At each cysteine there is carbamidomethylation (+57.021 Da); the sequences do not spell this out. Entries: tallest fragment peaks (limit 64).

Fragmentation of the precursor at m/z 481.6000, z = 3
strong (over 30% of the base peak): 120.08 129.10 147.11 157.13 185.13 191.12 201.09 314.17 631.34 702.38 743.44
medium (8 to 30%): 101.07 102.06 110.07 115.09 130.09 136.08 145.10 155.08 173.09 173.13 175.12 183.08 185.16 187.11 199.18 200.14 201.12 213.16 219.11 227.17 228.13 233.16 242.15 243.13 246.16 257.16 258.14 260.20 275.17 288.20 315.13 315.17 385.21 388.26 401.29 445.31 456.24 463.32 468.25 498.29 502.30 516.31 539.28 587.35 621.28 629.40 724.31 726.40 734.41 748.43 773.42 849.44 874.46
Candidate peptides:
* ALEALATAAENLQK	99%
Mods: none | Formula: C62H107N17O22 | Monoisotopic mass: 1441.7777 Da | Mass error: +0.4 ppm | Explained intensity: 43% | From protein: Voltage-dependent calcium channel subunit alpha-2/delta-1a isoform X1 (cacna2d1a, A0A8M3ARM5) | Position in protein: 100-113 | Precursor neutral mass: 1441.778 Da | Residues whose order the peaks leave open: A1-L2
Assigned peaks: y1 (147.11), y2 (275.17), y3 (388.26), y4 (502.30), y5 (631.34), y6 (702.38), y7 (773.42), y8 (874.46), b2 (185.13), b3 (314.17), b4 (385.21), b5 (498.29), y1-H2O (129.10), y1-NH3 (130.09), y2-H2O (257.16), y2-NH3 (258.14), a2 (157.13), AEN internal (315.13), ATAA internal (315.17), imm Q (101.07), imm E (102.06)

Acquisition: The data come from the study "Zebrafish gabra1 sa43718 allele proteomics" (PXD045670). Sample organism: Danio rerio. Experimental condition: material: whole brain homogenate. Proteins were subjected to digestion with trypsin. The instrument used was Q Exactive.